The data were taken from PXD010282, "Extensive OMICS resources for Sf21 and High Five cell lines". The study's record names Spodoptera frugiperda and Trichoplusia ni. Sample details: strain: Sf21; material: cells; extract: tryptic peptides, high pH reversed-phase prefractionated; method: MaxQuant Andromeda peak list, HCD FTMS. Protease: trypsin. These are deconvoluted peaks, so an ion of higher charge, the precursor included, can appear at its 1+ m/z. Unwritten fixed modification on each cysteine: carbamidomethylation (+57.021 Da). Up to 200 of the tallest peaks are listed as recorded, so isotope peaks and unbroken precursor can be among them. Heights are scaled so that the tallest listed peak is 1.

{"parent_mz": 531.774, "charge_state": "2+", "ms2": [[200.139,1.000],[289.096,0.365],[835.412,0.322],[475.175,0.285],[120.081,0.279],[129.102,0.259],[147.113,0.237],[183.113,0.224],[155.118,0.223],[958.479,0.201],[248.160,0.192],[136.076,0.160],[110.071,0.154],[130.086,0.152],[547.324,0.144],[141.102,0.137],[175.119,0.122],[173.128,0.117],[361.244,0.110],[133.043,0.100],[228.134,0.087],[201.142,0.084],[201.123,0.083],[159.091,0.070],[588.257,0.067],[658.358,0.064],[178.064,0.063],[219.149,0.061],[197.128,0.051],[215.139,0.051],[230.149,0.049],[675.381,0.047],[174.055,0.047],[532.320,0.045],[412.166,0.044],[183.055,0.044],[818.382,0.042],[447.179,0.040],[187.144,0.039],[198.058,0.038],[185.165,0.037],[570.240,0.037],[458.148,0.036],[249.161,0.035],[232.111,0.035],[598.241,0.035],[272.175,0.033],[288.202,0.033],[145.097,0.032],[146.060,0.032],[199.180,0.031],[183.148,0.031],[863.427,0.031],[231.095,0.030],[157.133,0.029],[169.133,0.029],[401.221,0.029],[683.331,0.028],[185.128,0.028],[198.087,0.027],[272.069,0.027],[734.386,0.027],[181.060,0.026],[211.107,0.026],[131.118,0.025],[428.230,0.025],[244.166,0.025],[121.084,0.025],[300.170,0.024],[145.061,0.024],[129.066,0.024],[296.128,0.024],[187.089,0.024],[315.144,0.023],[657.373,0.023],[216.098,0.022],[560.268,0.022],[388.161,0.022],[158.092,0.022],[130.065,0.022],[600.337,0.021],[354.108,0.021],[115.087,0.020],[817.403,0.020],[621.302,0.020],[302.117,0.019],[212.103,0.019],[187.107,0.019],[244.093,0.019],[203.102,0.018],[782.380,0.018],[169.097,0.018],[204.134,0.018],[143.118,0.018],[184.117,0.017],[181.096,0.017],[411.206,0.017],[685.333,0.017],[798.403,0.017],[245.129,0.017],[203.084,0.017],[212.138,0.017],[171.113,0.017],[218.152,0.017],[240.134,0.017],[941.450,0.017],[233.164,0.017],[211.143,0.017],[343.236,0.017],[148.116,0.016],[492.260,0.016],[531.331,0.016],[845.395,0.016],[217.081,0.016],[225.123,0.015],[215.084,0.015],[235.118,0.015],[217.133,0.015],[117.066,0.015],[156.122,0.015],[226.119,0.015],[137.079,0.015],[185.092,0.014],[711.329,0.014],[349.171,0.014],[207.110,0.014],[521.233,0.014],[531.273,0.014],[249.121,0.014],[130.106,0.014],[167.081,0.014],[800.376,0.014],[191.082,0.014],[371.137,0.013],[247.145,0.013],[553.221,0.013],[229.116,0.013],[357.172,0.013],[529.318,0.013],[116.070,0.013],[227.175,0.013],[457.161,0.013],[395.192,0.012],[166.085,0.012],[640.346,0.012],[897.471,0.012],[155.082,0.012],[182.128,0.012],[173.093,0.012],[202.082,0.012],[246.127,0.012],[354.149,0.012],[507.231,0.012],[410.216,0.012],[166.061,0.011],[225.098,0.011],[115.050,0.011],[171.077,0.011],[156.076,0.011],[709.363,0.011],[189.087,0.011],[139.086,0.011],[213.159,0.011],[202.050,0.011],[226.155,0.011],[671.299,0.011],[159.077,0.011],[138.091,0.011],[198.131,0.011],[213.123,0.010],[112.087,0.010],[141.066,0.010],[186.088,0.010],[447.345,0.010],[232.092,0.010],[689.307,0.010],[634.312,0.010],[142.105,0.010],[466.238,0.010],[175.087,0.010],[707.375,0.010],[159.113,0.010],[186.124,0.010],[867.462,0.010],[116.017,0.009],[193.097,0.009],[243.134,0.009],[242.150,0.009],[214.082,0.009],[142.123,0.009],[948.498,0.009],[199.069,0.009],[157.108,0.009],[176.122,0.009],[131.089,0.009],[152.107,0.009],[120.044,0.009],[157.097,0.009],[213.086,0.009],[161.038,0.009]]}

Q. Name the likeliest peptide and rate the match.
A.
#1 NICQWLTK - 99%

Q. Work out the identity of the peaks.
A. 147.113 -> y1 | 248.160 -> y2 | 361.244 -> y3 | 547.324 -> y4 | 675.381 -> y5 | 835.412 -> y6 | 948.498 -> y7 | 228.134 -> b2 | 388.161 -> b3 | 129.102 -> y1-H2O | 130.086 -> y1-NH3 | 230.149 -> y2-H2O | 343.236 -> y3-H2O | 529.318 -> y4-H2O | 657.373 -> y5-H2O | 658.358 -> y5-NH3 | 817.403 -> y6-H2O | 818.382 -> y6-NH3 | 466.238 -> y7-NH3 2+ | 211.107 -> b2-NH3 | 371.137 -> b3-NH3 | 200.139 -> a2 | 401.221 -> int. WLT | 428.230 -> int. QWL | 475.175 -> int. CQW | 588.257 -> int. ICQW | 133.043 -> Imm-C(cam) | 159.091 -> Imm-W | 130.106 -> y1-H2O isotope | 131.089 -> y1-NH3 isotope | 148.116 -> y1 isotope | 201.142 -> a2 isotope | 249.161 -> y2 isotope

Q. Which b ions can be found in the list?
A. b2 and b3.

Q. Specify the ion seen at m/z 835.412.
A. m/z: 835.412 | Ion: y6 | Description: the last 6 residues (CQWLTK), charge 1+

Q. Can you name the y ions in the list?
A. y1, y2, y3, y4, y5, y6 and y7.